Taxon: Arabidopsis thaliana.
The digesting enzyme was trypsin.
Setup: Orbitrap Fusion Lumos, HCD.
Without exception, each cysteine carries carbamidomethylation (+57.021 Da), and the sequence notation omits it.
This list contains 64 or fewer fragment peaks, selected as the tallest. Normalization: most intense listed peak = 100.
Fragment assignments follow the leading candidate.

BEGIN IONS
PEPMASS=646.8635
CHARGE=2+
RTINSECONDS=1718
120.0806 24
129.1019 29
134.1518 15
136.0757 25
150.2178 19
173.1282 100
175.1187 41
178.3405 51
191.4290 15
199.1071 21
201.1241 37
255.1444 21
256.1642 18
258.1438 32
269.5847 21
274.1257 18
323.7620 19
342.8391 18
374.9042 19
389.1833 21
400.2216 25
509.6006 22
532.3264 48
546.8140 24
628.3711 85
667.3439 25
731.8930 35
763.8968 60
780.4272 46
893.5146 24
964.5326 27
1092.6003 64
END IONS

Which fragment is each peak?
667.34 -> y5, 780.43 -> y6 +I, 893.51 -> y7 +I, 1092.60 -> y10 +GAA, 546.81 -> y10++, 201.12 -> b2 +SL, 258.14 -> b3 +G, 400.22 -> b5 +AA, 129.10 -> y1-H2O, 173.13 -> a2, 256.16 -> int AAI, 136.08 -> imm Y

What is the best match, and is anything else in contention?
SLGAAIIYNKDK (99%)

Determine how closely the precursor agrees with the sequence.
The m/z should be 646.8641 in theory, so the error is -0.9 ppm.

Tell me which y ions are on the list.
y5, y6, y7 and y10.

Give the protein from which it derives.
Probable aquaporin PIP2-5 (PIP2-5, Q9SV31), residues 231 to 242; it is shared, with other genes numbering 1.

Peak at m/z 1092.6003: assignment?
The signal at m/z 1092.6003 corresponds to y10, namely the last 10 residues (GAAIIYNKDK), charge 1+.